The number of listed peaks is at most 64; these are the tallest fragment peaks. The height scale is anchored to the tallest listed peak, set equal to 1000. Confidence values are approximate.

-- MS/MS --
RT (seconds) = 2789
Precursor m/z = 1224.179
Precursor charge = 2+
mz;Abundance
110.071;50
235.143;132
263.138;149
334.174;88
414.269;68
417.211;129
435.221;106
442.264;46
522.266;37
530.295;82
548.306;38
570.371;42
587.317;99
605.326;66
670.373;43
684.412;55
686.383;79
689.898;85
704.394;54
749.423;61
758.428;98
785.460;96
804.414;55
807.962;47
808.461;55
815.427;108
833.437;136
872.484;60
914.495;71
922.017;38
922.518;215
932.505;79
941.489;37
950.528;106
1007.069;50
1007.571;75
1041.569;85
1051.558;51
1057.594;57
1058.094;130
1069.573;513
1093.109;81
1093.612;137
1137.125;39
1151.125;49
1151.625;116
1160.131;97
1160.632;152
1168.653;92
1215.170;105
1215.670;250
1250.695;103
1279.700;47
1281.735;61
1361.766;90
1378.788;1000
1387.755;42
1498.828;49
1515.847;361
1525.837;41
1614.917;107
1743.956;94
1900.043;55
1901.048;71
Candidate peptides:
1) YVATLGVEVHPLVFHTNRGPIK (almost certain, 99%)
Chemical formula: C114H179N31O29
Calculated mass: 2446.3485 Da
Intensity explained: 66%
Cleavages seen: 16 of 21
Protein: GTP-binding nuclear protein Ran (RAN, P62826)
Protein positions: 39-60
Taxon: Homo sapiens
Labelled peaks: 414.269 [y4] | 570.371 [y5] | 684.412 [y6] | 785.460 [y7] | 922.518 [y8] | 1168.653 [y10] | 1281.735 [y11] | 1515.847 [y13] | 758.428 [y13(2+)] | 1614.917 [y14] | 807.962 [y14(2+)] | 1743.956 [y15] | 872.484 [y15(2+)] | 922.017 [y16(2+)] | 1900.043 [y17] | 950.528 [y17(2+)] | 1007.069 [y18(2+)] | 1057.594 [y19(2+)] | 1093.109 [y20(2+)] | 263.138 [b2] | 334.174 [b3] | 435.221 [b4] | 548.306 [b5] | 605.326 [b6] | 704.394 [b7] | 833.437 [b8] | 932.505 [b9] | 1279.700 [b12] | 1525.837 [b14] | 1151.125 [b21(2+)] | 1151.625 [y10-17] | 1361.766 [y12-17] | 1498.828 [y13-17] | 749.423 [y13-18(2+)] | 417.211 [b4-18] | 530.295 [b5-18] | 587.317 [b6-18] | 686.383 [b7-18] | 815.427 [b8-18] | 914.495 [b9-18] | 1051.558 [b10-18] | 235.143 [a2] | 1215.170 [p-18(2+)] | 1215.670 [p-17(2+)] | 110.071 [imm. H] | 808.461 [y14(2+) iso1] | 1007.571 [y18(2+) iso1] | 1058.094 [y19(2+) iso1] | 1093.612 [y20(2+) iso1] | 1901.048 [y17 iso1]

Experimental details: organism=Homo sapiens. Proteins were proteolysed with trypsin. Ion dissociation was performed by HCD.